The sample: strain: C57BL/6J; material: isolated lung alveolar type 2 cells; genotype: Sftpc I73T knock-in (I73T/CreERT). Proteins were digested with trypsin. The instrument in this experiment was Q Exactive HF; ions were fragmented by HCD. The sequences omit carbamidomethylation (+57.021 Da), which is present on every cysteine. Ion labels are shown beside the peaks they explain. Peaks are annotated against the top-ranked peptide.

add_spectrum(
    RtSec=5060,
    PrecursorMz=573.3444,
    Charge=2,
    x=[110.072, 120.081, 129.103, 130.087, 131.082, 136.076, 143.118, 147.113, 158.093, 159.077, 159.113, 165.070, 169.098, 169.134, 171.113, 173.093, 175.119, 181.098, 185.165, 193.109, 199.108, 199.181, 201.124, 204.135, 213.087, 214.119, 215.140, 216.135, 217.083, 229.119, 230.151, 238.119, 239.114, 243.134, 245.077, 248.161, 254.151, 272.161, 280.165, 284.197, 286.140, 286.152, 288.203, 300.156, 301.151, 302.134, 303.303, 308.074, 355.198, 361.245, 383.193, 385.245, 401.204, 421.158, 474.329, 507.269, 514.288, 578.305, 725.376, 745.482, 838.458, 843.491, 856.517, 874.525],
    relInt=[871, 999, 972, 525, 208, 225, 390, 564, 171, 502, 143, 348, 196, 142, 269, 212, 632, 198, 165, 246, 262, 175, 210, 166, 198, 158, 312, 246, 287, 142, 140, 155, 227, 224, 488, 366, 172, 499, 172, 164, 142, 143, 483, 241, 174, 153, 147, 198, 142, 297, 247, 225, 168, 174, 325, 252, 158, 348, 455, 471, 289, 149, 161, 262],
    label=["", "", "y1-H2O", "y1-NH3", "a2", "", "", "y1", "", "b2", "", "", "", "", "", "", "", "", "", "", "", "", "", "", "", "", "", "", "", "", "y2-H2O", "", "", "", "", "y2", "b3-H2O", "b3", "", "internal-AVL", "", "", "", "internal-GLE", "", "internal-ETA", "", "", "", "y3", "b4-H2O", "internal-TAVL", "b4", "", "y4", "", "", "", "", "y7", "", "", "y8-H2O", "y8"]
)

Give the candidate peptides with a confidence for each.
TGLETAVLLTK
Est. probability: 99%

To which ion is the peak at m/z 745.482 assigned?
The peak at m/z 745.482 comes from y7, that is, the last 7 residues (TAVLLTK), charge 1+.